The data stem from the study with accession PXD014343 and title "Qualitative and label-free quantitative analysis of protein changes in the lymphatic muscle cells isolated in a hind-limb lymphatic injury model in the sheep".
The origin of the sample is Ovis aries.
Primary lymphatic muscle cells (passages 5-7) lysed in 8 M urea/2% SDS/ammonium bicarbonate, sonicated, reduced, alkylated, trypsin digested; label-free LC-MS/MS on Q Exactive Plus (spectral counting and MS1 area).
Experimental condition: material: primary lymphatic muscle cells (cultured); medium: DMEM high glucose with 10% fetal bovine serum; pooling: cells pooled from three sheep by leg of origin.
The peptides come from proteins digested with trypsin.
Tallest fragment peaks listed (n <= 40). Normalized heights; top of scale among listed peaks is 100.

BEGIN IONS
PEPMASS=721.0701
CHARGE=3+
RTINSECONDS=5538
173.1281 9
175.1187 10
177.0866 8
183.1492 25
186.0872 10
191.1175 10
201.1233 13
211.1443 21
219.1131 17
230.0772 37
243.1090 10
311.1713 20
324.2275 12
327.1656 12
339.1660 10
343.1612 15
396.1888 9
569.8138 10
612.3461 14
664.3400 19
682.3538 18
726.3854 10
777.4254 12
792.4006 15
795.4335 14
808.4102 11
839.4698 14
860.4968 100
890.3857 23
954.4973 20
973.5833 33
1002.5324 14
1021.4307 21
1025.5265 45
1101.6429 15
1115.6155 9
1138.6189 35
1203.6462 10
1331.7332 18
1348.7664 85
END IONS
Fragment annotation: 612.3461 -> y5, 726.3854 -> y6 +N, 839.4698 -> y7 +L, 954.4973 -> y8 +D, 1025.5265 -> y9 +A, 1138.6189 -> y10 +L, 569.8138 -> y10++, 1348.7664 -> y12 +PL, 186.0872 -> b2 +QG, 243.1090 -> b3 +G, 1331.7332 -> y12-NH3, 339.1660 -> b4-NH3, 396.1888 -> b5-NH3, 682.3538 -> b8-H2O, 795.4335 -> b9-H2O, 324.2275 -> internal IPL, 343.1612 -> internal DLN
Best candidate: QGGLGSISIPLLADLNHQISK (prob. 0.90)
Modifications: none | Elemental formula: C95H161N27O30 | Error: -0.8 ppm | Explained intensity: 43% | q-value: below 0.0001 | Neutral mass: 2160.188 Da